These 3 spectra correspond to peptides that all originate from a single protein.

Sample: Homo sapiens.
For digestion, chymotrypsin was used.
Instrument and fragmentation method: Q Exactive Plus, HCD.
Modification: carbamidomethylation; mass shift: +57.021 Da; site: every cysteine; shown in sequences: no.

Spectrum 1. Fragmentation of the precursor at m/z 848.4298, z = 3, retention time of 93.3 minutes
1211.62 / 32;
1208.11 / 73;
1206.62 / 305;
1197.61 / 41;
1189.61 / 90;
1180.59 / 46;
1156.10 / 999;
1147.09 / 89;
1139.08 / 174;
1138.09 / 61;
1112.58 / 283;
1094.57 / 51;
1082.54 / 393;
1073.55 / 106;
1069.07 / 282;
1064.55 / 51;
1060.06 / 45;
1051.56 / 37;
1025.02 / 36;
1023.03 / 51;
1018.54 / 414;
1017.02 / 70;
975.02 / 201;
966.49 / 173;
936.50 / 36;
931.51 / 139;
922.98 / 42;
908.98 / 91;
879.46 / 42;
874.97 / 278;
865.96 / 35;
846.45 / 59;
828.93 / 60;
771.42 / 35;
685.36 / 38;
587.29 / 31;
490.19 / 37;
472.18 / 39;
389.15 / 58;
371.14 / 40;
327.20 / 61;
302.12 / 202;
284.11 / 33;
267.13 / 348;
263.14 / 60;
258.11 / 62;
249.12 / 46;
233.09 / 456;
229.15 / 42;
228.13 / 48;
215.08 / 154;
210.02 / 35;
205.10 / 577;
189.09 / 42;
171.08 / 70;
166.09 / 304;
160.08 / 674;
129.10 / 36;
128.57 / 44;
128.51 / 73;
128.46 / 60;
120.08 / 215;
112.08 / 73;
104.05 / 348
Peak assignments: y22^2 at 1156.10, a2 at 205.10, b2 at 233.09, y19^2 at 1018.54, b21^2 at 1082.54, imm(M) at 104.05, y2 at 267.13, y23^2 at 1206.62, y1 at 166.09, y21^2 at 1112.58, y20^2 at 1069.07, y16^2 at 874.97, imm(F) at 120.08, b3-H2O at 302.12, y18^2 at 975.02, b22^2 at 1139.08, b2-H2O at 215.08, y17^2 at 931.51, b23^2 at 1189.61, y22-H2O^2 at 1147.09, TS-H2O internal at 171.08, y15^2 at 846.45, b4-H2O at 389.15, IGG internal at 228.13, y2-H2O at 249.12, b23-H2O^2 at 1180.59, y20-H2O^2 at 1060.06, TS internal at 189.09, y23-H2O^2 at 1197.61, b5-H2O at 490.19, b20^2 at 1025.02, y16-H2O^2 at 865.96
Peptide: MTSSTSSIGGISSRARLLQDDITF
Confidence in the match: near certain

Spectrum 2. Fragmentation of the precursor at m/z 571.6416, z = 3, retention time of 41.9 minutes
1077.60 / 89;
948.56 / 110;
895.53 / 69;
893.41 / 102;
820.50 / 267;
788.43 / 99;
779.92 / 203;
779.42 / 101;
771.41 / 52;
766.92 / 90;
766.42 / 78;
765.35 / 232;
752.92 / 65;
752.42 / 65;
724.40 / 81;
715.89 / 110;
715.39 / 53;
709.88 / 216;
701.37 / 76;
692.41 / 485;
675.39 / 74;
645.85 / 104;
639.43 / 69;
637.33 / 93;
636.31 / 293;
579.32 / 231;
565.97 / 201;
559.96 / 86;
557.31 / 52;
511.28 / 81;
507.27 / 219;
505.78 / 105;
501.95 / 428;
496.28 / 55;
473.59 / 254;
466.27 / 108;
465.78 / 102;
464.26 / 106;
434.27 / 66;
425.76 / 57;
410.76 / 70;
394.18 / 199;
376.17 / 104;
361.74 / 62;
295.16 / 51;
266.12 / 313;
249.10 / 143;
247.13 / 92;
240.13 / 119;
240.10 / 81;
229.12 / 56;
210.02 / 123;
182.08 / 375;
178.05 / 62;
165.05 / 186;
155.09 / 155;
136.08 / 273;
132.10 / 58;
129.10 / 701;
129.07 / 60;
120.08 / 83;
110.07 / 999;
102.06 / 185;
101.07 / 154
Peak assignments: imm(H) at 110.07, y5 at 692.41, y1 at 182.08, b2 at 266.12, b5 at 636.31, imm(Y) at 136.08, y6 at 820.50, b6 at 765.35, y4 at 579.32, b4 at 507.27, b11^2 at 709.88, y12-NH3^2 at 779.92, p-NH3^3 at 565.97, b3 at 394.18, imm(E) at 102.06, imm(Q) at 101.07, b2-NH3 at 249.10, y7 at 948.56, y11-NH3^2 at 715.89, y7-NH3^2 at 466.27, b10^2 at 645.85, b3-H2O at 376.17, b7 at 893.41, y12-H2O^2 at 779.42, y12^2 at 788.43, b10-NH3^2 at 637.33, b12^2 isotope at 766.92, y8 at 1077.60, y11^2 at 724.40, b12^2 at 766.42, b11-NH3^2 at 701.37, y5-NH3 at 675.39, y6^2 at 410.76, y11-H2O^2 at 715.39, y2 at 295.16
Peptide: HQQLEEQKIRQIY
Confidence in the match: near certain

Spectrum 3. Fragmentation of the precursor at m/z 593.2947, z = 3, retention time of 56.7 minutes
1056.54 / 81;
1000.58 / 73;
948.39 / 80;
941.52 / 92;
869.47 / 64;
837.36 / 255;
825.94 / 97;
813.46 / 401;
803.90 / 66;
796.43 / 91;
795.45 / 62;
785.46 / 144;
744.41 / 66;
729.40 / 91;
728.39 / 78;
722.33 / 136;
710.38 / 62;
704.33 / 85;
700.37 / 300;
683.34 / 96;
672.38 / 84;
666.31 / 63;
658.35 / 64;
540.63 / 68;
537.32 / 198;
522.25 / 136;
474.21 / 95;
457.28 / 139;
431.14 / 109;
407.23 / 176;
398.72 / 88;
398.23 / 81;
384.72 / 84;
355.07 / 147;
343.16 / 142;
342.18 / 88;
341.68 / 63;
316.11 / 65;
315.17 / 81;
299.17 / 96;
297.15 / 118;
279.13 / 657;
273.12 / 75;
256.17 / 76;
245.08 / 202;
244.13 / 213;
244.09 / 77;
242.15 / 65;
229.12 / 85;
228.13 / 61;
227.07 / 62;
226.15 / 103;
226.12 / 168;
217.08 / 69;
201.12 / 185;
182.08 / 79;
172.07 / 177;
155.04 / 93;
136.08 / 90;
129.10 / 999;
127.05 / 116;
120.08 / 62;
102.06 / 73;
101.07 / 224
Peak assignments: y2 at 279.13, b8 at 813.46, b7 at 700.37, y7 at 837.36, imm(Q) at 101.07, DK internal at 244.13, DE internal at 245.08, b2 at 172.07, y3 at 407.23, a8 at 785.46, y6 at 722.33, y4 at 522.25, y5^2 at 297.15, DEAD internal at 431.14, KP internal at 226.15, b7-NH3 at 683.34, y8-H2O^2 at 474.21, b2-NH3 at 155.04, b9 at 941.52, b8-NH3 at 796.43, imm(Y) at 136.08, b7-NH3^2 at 342.18, b8-NH3^2 at 398.72, y6-H2O at 704.33, a7 at 672.38, b10 at 1056.54, ADK internal at 315.17, b8-H2O^2 at 398.23, y8-NH3 at 948.39, y1 at 182.08, QD internal at 244.09, b3 at 273.12, imm(E) at 102.06, DE-CO internal at 217.08, y14^2 at 803.90, LQ internal at 242.15, DEA internal at 316.11, b7-H2O^2 at 341.68, b8-H2O at 795.45, DE-H2O internal at 227.07
Peptide: GNTIRSALQDEADKPY
Confidence in the match: near certain

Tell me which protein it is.
Protein piccolo (PCLO, Q9Y6V0).